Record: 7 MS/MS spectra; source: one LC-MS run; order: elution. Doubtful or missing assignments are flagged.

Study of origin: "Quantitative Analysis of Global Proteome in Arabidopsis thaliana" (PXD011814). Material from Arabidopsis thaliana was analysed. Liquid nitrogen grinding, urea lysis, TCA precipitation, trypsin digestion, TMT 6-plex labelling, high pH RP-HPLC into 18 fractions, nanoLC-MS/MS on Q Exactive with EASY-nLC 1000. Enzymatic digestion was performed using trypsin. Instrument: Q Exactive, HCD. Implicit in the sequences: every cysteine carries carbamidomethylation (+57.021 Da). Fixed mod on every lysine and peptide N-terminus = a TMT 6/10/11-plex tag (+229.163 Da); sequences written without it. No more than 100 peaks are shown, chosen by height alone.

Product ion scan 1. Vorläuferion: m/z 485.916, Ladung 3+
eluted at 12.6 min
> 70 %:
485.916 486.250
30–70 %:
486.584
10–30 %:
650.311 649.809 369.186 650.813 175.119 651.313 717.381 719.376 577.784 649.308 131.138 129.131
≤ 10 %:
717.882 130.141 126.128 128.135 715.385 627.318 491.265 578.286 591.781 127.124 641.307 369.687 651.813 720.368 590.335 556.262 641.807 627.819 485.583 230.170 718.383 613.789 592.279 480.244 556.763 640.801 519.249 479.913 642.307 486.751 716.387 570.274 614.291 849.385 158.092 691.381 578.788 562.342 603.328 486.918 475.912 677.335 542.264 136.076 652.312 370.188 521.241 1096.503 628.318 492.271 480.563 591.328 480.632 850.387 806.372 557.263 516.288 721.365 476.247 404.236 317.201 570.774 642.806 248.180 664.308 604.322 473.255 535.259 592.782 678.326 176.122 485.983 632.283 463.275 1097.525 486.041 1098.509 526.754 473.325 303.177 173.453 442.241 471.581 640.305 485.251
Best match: no reliable match

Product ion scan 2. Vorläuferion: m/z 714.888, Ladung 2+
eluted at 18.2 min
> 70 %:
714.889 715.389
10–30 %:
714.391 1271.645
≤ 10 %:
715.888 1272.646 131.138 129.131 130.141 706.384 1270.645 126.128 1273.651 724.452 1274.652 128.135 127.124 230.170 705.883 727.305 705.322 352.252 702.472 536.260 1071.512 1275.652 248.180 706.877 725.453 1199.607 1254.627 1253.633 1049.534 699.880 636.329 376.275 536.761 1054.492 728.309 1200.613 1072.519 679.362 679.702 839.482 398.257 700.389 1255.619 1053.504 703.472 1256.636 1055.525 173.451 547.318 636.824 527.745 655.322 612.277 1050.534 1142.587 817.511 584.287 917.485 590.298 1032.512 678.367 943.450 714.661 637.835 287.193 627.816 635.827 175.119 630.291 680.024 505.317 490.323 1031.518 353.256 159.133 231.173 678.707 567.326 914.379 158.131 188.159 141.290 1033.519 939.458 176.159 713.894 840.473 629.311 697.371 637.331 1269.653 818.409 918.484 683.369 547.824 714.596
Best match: GSSEDLVNK + a sodium ion in place of a proton (+21.982 Da) (site open) [fairly high, 90%]
Explained peaks:
y1+: 376.275
y2+: 490.323
y4+: 702.472
y5+: 839.482
y8+: 1142.587
b1+: 287.193
b4+: 590.298
b5+: 727.305
b7+: 939.458
b8+: 1053.504
prec-H2O++: 705.883
prec-NH3++: 706.384
prec++: 714.889
whole tag: 230.170
reporter: 126.128
reporter: 127.124
reporter: 128.135
reporter: 129.131
reporter: 130.141
reporter: 131.138
whole tag 13C: 231.173
y4+ 13C: 703.472
prec++ 13C: 715.389
prec++ 13C2: 715.888
b5+ 13C: 728.309

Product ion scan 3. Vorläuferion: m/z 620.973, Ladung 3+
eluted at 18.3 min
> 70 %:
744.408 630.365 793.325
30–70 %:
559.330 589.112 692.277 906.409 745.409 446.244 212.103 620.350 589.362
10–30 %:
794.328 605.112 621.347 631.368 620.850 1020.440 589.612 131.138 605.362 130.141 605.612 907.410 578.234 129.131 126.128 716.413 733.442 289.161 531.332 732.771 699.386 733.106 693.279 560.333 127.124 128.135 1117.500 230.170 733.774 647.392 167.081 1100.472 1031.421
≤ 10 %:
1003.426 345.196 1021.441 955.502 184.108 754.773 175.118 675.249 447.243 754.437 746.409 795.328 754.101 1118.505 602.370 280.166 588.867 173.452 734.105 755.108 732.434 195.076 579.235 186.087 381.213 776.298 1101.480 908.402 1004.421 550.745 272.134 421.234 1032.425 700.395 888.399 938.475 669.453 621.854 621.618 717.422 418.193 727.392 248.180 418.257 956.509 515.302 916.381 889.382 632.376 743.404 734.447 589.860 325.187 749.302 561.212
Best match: DTIANPNLTNCENR [high, 99%]
Cleavages seen: 11 of 13; Specificity: one end was not made by the enzyme; Order taken from the database: P6-N7, C11-E12
Explained peaks:
y1+: 175.118
y2+: 289.161
y4+: 578.234
y5+: 692.277
y6+: 793.325
y7+: 906.409
y9+: 1117.500
b1+: 345.196
b2+: 446.244
b3+: 559.330
b4+: 630.365
b5+: 744.408
b7+: 955.502
y2-NH3+: 272.134
y4-NH3+: 561.212
y5-NH3+: 675.249
y6-NH3+: 776.298
y7-H2O+: 888.399
y7-NH3+: 889.382
y8-NH3+: 1003.426
y9-NH3+: 1100.472
y9-NH3++: 550.745
b7-NH3+: 938.475
a3+: 531.332
a4+: 602.370
a5+: 716.413
int. NP-CO: 184.108
int. AN: 186.087
int. NP: 212.103
int. PNL: 325.187
whole tag: 230.170
reporter: 126.128
reporter: 127.124
reporter: 128.135
reporter: 129.131
reporter: 130.141
reporter: 131.138
b2+ 13C: 447.243
b3+ 13C: 560.333
y4+ 13C: 579.235
b4+ 13C: 631.368
b4+ 13C2: 632.376
y5+ 13C: 693.279
a5+ 13C: 717.422
b5+ 13C: 745.409
b5+ 13C2: 746.409
y6+ 13C: 794.328
y6+ 13C2: 795.328
y7+ 13C: 907.410
b7+ 13C: 956.509
y8-NH3+ 13C: 1004.421
y9-NH3+ 13C: 1101.480
y9+ 13C: 1118.505

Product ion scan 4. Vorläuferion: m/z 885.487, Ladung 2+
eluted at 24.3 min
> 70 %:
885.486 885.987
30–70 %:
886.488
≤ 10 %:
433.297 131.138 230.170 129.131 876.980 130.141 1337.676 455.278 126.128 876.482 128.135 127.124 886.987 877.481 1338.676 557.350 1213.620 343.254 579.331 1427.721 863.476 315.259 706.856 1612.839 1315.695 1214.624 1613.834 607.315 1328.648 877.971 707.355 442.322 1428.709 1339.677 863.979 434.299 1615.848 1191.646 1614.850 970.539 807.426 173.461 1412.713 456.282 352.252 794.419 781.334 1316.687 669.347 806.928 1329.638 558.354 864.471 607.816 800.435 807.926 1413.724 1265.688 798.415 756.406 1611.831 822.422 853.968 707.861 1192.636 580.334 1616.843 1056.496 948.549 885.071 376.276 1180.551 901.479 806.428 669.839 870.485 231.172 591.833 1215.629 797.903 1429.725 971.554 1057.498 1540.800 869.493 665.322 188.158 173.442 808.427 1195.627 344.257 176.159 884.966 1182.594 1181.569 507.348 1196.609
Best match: IVDNETISVDGK and a sodium ion in place of a proton (+21.982 Da), position not fixed by the fragments [fairly high, 90%]
Explained peaks:
y1+: 376.276
y2+: 433.297
y5+: 756.406
y6+: 869.493
y7+: 970.539
y9+: 1213.620
y9++: 607.315
y10+: 1328.648
y11+: 1427.721
b1+: 343.254
b2+: 442.322
b3+: 557.350
b5+: 800.435
b6+: 901.479
b10+: 1337.676
y9-NH3+: 1196.609
a1+: 315.259
prec-H2O++: 876.482
prec++: 885.486
whole tag: 230.170
reporter: 126.128
reporter: 127.124
reporter: 128.135
reporter: 129.131
reporter: 130.141
reporter: 131.138
whole tag 13C: 231.172
b1+ 13C: 344.257
y2+ 13C: 434.299
b3+ 13C: 558.354
y9++ 13C: 607.816
prec-H2O++ 13C: 876.980
prec-H2O++ 13C2: 877.481
prec++ 13C: 885.987
prec++ 13C2: 886.488
prec++ 13C3: 886.987
y9+ 13C: 1214.624
y9+ 13C2: 1215.629
b10+ 13C: 1338.676
b10+ 13C2: 1339.677

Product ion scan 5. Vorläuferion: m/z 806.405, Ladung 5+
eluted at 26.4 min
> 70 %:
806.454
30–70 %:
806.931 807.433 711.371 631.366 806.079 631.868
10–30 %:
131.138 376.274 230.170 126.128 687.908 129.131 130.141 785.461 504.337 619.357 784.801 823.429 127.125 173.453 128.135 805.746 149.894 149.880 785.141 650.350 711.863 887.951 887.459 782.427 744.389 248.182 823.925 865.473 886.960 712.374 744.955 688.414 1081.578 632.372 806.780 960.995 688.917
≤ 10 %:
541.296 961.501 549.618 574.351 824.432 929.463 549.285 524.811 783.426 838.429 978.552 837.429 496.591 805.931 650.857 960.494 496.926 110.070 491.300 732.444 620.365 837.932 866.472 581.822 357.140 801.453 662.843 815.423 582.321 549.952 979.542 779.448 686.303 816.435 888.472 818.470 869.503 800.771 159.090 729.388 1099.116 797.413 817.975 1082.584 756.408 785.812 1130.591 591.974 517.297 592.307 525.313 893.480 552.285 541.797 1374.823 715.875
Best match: TKETDEHMGWVFPGSDTEVPGADPDHLN[+0.9840]GAK picked at isotope +2 [fairly high, 90%]
Cleavages seen: 16 of 30; Order taken from the database: T1-D5, P13-V19, G21-D23, P24-D25, G29-A30
Explained peaks:
y1+: 376.274
y3+: 504.337
y4+: 619.357
y5+: 732.444
y6+: 869.503
y8+: 1081.578
y8++: 541.296
y11++: 662.843
y12++: 711.371
b5++: 517.297
b6++: 581.822
b7++: 650.350
b8++: 715.875
b9++: 744.389
b9+++: 496.591
b10++: 837.429
b11++: 886.960
b12++: 960.494
int. PGSD: 357.140
H immonium: 110.070
W immonium: 159.090
whole tag: 230.170
reporter: 126.128
reporter: 127.125
reporter: 128.135
reporter: 129.131
reporter: 130.141
reporter: 131.138
b9+++ 13C: 496.926
y8++ 13C: 541.797
b6++ 13C: 582.321
y4+ 13C: 620.365
b7++ 13C: 650.857
b10++ 13C: 837.932
b10++ 13C2: 838.429
b11++ 13C: 887.459
b12++ 13C: 960.995
b12++ 13C2: 961.501
y8+ 13C: 1082.584

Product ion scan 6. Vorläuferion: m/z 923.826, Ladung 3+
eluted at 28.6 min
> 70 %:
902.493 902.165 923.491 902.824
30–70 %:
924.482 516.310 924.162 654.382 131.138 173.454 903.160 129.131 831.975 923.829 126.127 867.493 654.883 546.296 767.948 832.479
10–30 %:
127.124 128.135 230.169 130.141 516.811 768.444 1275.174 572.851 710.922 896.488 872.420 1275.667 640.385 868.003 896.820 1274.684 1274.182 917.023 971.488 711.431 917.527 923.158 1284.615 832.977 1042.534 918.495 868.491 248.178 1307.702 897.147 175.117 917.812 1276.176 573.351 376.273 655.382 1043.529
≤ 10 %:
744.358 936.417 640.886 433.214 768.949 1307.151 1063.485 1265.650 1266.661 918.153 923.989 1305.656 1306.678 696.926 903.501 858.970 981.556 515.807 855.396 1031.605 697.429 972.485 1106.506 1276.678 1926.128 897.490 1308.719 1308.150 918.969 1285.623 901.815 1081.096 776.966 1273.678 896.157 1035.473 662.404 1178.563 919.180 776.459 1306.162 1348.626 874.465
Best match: SELKDLYINQAVQM[+15.9949]DISGNR picked at isotope +1 [high, 99%]
Cleavages seen: 11 of 19; Species: Arabidopsis thaliana; Order taken from the database: S1-D5, Q13-D15, S17-N19
Explained peaks:
y1+: 175.117
y4+: 433.214
y5+: 546.296
y8+: 936.417
y9+: 1035.473
y12+: 1348.626
b5+: 1031.605
b5++: 516.310
b6++: 572.851
b7++: 654.382
b8++: 710.922
b9++: 767.948
b10++: 831.975
b11++: 867.493
b12++: 917.023
y7-CH4SO+: 744.358
y8-CH4SO+: 872.420
y9-CH4SO+: 971.488
b11-NH3++: 858.970
prec-NH3+++: 917.812
prec+++: 923.491
whole tag: 230.169
reporter: 126.127
reporter: 127.124
reporter: 128.135
reporter: 129.131
reporter: 130.141
reporter: 131.138
b5++ 13C: 516.811
b6++ 13C: 573.351
b7++ 13C: 654.883
b7++ 13C2: 655.382
b9++ 13C: 768.444
b9++ 13C2: 768.949
b10++ 13C: 832.479
b10++ 13C2: 832.977
b12++ 13C: 917.527
prec-NH3+++ 13C: 918.153
prec-NH3+++ 13C2: 918.495
prec+++ 13C: 923.829
prec+++ 13C2: 924.162
y9-CH4SO+ 13C: 972.485

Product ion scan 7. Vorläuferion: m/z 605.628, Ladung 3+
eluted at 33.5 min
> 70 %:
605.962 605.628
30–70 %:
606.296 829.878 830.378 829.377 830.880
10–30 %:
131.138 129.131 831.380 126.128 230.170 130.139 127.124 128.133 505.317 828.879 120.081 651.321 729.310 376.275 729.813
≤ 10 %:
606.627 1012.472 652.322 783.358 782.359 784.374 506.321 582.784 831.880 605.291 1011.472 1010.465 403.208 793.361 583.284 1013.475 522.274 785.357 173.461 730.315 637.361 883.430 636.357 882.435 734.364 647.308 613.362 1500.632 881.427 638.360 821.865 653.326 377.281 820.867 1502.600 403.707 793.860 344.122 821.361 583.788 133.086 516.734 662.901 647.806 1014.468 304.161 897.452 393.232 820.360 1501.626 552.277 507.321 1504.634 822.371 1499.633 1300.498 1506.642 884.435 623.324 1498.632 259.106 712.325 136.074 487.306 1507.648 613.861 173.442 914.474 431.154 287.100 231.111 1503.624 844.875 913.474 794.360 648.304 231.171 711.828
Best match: unassigned